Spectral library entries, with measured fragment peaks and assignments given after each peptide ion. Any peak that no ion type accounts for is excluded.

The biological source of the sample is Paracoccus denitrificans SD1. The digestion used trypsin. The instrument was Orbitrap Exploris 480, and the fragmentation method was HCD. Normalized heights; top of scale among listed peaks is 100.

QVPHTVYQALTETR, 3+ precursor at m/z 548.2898
136.076,63% = Imm-Y / 175.119,36% = y_1 / 200.139,41% = a_2 / 228.134,14% = b_2
235.119,36% = internal-PH / 273.146,20% = b_5-H2O 2+ / 276.166,43% = y_2 / 405.208,23% = y_3
468.241,15% = b_8-H2O 2+ / 506.257,100% = y_4 / 619.341,71% = y_5 / 645.336,26% = b_6-NH3
690.377,76% = y_6 / 808.403,19% = b_7-NH3 / 818.434,23% = y_7 / 825.425,16% = b_7
981.498,23% = y_8
P(correct): 0.99

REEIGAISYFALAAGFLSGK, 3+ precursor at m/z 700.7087
204.134,17% = y_2 / 291.166,54% = y_3 / 404.251,23% = y_4 / 419.723,49% = b_8-H2O 2+
428.730,20% = b_8 2+ / 501.255,40% = b_9-H2O 2+ / 583.794,23% = b_10 2+ / 608.339,71% = y_6
619.310,30% = b_11 2+ / 656.334,49% = b_6 / 679.376,76% = y_7 / 749.416,16% = y_15-H2O 2+
750.414,100% = y_8 / 769.417,34% = b_7 / 838.441,67% = b_8-H2O / 856.451,47% = b_8
863.502,49% = y_9 / 934.532,46% = y_10 / 1019.516,99% = b_9 / 1081.608,26% = y_11
1166.591,19% = b_10 / 1237.622,53% = b_11
P(correct): 0.99

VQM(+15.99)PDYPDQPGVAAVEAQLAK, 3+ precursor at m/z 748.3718
155.081,34% = internal-PG / 213.087,33% = internal-PD / 228.134,33% = b_2 / 254.149,37% = internal-PGV
341.146,49% = internal-PDQ / 375.168,34% = b_3 / 530.332,21% = y_5 / 577.330,39% = y_12 2+
641.361,18% = y_13 2+ / 659.375,39% = y_6 / 686.314,26% = b_6-CH4SO / 750.311,94% = b_6
758.442,49% = y_7 / 829.477,70% = y_8 / 900.516,100% = y_9 / 1056.603,30% = y_11
1090.450,33% = b_9 / 1153.648,93% = y_12
P(correct): 0.99

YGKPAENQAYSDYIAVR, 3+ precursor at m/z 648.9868
136.076,92% = Imm-Y / 175.119,28% = y_1 / 186.123,17% = internal-GK / 221.091,6% = b_2
243.109,6% = internal-NQ / 298.139,8% = internal-PAE / 345.224,23% = y_3 / 349.186,7% = b_3
372.173,6% = b_7-NH3 2+ / 380.685,14% = b_7 2+ / 436.201,9% = b_8-NH3 2+ / 444.713,24% = b_8 2+
458.305,21% = y_4 / 471.722,6% = b_9-NH3 2+ / 480.230,8% = b_9 2+ / 540.240,10% = internal-PAENQ
611.275,6% = internal-PAENQA / 621.371,40% = y_5 / 628.313,10% = b_6-H2O / 646.318,16% = b_6
736.398,34% = y_6 / 760.356,12% = b_7 / 823.430,100% = y_7 / 871.396,6% = b_8-NH3
888.420,11% = b_8 / 942.433,7% = b_9-NH3 / 959.456,20% = b_9 / 986.493,83% = y_8
1057.530,30% = y_9
P(correct): 0.99

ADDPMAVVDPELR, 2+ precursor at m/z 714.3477
104.053,11% = Imm-M / 143.118,8% = internal-AV-CO / 171.113,9% = internal-AV / 175.119,18% = y_1
185.092,8% = internal-DP-CO / 187.071,10% = b_2 / 201.105,15% = internal-PM-CO / 213.086,9% = internal-DP
229.100,21% = internal-PM / 288.203,14% = y_2 / 300.137,23% = internal-PMA / 302.098,13% = b_3
399.152,13% = b_4 / 399.206,9% = internal-PMAV / 415.164,9% = internal-DPMA / 514.298,100% = y_4
563.799,22% = y_10 2+ / 601.227,16% = b_6 / 629.331,24% = y_5 / 700.294,12% = b_7
728.394,46% = y_6 / 827.462,46% = y_7 / 898.497,54% = y_8 / 1029.540,22% = y_9
P(correct): 0.99